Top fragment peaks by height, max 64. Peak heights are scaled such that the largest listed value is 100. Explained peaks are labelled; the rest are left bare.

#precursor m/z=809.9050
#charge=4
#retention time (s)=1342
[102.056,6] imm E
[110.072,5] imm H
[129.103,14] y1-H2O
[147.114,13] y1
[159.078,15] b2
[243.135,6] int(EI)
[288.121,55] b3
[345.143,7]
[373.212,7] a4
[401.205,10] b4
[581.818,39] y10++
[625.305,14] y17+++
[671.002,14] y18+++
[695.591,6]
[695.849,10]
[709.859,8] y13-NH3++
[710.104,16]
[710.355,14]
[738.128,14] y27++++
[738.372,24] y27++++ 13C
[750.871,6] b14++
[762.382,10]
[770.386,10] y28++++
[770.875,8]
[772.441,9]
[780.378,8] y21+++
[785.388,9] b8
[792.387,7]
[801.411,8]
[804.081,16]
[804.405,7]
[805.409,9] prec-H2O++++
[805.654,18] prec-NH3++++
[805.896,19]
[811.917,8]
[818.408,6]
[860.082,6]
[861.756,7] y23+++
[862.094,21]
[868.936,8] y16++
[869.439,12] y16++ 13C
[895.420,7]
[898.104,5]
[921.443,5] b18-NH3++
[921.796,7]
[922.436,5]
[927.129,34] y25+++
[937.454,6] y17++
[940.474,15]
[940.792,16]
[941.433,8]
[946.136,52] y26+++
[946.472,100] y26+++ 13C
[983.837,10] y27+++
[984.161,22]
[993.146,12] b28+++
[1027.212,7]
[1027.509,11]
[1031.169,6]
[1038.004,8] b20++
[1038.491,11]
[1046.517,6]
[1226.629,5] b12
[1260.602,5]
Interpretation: TGEIGPVMLGRDHHDVSGTDSPFRETANIK, high, 90%
Mods: none
Elemental formula: C137H218N42O47S
Precursor error: +7.1 ppm
Cleavages seen: 13 of 29
Order not fixed by the main ion series: T1-G2, P6-V7, G10-D12, D15-D20, S21-N28

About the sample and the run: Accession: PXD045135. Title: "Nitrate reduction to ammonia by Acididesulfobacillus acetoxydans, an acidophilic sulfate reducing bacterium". Organism(s): Acididesulfobacillus acetoxydans. Enzymatic digestion was performed using trypsin. Tandem mass spectra were obtained on Orbitrap Exploris 480 by means of HCD fragmentation.